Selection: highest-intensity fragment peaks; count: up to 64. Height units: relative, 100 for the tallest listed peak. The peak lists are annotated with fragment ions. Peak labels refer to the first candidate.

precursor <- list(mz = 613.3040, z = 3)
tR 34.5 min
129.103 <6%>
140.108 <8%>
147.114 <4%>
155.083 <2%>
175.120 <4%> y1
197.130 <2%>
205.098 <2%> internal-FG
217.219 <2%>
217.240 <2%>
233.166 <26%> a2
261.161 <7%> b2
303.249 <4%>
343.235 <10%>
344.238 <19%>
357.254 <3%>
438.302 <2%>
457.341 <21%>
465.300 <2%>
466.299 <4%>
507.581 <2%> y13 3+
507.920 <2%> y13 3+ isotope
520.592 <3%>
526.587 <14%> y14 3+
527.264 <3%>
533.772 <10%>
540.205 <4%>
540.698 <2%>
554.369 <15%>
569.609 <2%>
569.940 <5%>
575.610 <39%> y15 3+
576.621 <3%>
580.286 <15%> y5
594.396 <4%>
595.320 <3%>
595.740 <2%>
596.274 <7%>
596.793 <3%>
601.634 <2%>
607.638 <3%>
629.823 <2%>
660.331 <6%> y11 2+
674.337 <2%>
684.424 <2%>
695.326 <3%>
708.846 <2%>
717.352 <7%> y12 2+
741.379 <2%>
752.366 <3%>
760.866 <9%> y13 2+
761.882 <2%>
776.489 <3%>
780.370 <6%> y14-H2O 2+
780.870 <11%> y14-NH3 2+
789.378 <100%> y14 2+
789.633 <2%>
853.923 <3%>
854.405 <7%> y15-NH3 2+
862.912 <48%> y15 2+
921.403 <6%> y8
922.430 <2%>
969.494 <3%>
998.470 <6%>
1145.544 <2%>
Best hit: IFGSNKNRPEDYQGGR (secure)
Modifications: none | Elemental formula: C78H120N26O26 | Cleavages seen: 8 of 15 | Protein match: Protein disulfide-isomerase A6 (PDIA6, Q15084) | Protein positions: 103-118

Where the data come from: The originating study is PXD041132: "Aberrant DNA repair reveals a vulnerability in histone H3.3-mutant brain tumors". Derived from Homo sapiens. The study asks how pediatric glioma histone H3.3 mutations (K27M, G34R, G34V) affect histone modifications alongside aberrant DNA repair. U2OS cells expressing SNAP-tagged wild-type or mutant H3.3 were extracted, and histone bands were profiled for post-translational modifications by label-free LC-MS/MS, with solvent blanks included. Sample details: strain: U2OS; material: cells (histone gel bands from total extract). The enzyme used for digestion was trypsin. Spectra were acquired by HCD fragmentation; the instrument was Q Exactive HF.